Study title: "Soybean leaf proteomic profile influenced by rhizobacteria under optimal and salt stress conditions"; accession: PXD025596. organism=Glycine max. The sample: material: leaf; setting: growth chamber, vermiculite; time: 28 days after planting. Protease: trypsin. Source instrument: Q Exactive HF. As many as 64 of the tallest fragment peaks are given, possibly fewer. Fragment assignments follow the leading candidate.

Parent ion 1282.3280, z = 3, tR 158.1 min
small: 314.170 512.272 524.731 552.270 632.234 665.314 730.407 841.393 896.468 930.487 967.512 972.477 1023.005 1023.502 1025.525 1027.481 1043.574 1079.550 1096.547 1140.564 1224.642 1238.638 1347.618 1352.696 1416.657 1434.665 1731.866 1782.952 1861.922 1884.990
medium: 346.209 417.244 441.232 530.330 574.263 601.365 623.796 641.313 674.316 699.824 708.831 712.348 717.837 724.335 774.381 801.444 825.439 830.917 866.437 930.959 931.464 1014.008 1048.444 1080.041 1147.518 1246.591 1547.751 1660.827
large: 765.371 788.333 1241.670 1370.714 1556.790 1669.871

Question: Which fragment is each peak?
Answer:
y3 +AQK: 346.209
y4 +A: 417.244
y5 +L: 530.330
y6 +A: 601.365
y7 +E: 730.407
y8 +A: 801.444
y9 +E: 930.487
y10 +L: 1043.574
y12 +PT: 1241.670
y13 +E: 1370.714
y14 +W: 1556.790
y15 +L: 1669.871
y16 +L: 1782.952
b7: 788.333
b9 +PY: 1048.444
b9(2+): 524.731
b10 +V: 1147.518
b10(2+): 574.263
b11 +V: 1246.591
b11(2+): 623.796
b12 +T: 1347.618
b12(2+): 674.316
b13 +S: 1434.665
b13(2+): 717.837
b14 +L: 1547.751
b14(2+): 774.381
b15 +L: 1660.827
b15(2+): 830.917
b16 +A: 1731.866
b16(2+): 866.437
b17(2+) +E: 930.959
y12-17: 1224.642
y13-18: 1352.696
b7-64: 724.335
b12-18(2+): 665.314
b13-18: 1416.657
b13-18(2+): 708.831
b14-18(2+): 765.371
b18-18(2+): 972.477
b19-18(2+): 1023.005
b19-17(2+): 1023.502
b20-18(2+): 1079.550
b20-17(2+): 1080.041
internal LAE: 314.170
internal EPTL: 441.232
internal PTLEA: 512.272
internal PASNM[Oxidation]D: 632.234
internal PTLEAE: 641.313
b17(2+) M+1: 931.464

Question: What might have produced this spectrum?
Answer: RPASNM[Oxidation]DPYVVTSLLAETTLLWEPTLEAEALAAQK - 0.99

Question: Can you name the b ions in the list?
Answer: b7, b9, b10, b11, b12, b13, b14, b15, b16 and b17.